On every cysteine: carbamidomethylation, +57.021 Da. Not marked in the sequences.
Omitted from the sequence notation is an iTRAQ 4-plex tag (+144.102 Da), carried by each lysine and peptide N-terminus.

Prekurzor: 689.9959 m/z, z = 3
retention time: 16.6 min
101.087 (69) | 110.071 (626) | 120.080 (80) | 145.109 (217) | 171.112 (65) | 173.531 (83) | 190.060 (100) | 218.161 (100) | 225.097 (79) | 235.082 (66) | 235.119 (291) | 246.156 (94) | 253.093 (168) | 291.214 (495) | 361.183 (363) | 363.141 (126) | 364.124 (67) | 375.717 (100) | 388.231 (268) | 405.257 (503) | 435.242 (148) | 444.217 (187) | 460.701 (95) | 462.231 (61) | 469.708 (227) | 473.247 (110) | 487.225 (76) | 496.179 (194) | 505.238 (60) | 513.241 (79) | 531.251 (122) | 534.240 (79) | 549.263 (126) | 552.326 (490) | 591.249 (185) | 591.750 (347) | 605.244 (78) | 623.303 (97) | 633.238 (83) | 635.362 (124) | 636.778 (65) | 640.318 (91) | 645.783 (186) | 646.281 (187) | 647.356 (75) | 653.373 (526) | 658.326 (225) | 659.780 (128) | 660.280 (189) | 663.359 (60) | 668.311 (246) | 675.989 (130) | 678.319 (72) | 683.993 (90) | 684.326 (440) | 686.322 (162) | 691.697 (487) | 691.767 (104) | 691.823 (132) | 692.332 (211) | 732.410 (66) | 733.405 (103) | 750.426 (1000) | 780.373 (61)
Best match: TDTSHHDQDHPTFNK, almost certain
Modified residues: only the fixed ones
Precursor mass error: +0.4 ppm
Explained intensity: 72%
Protein: Alpha-1-antitrypsin (SERPINA1, P01009)
Protein's organism: Homo sapiens
Residues whose order the peaks leave open: Q8-D9
Labelled peaks: 110.071 imm. H, 120.080 imm. F, 145.109 tag ion, 218.161 a1, 225.097 int SH, 235.119 int HP, 246.156 b1, 253.093 int HD, 291.214 y1, 361.183 b2, 375.717 y5^2+, 388.231 y2-17, 405.257 y2, 435.242 y6-18^2+, 444.217 b3-18, 460.701 b7-18^2+, 462.231 b3, 469.708 b7^2+, 496.179 int HDQD, 531.251 b4-18, 549.263 b4, 552.326 y3, 591.249 b9^2+, 623.303 y9^2+, 635.362 y4-18, 653.373 y4, 658.326 a5, 659.780 b10^2+, 660.280 b10^2+ M+1, 668.311 b5-18, 683.993 parent-18^3+, 684.326 parent-17^3+, 686.322 b5, 732.410 y5-18, 733.405 y5-17, 750.426 y5

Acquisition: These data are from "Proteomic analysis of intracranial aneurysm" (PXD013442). Sampled organism(s): Homo sapiens. Sample details: material: brain vessel tissue; groups in itraq mix: control and three intracranial aneurysm subgroups (pooled). Proteins were digested with trypsin. Instrument: LTQ Orbitrap; fragmentation: HCD.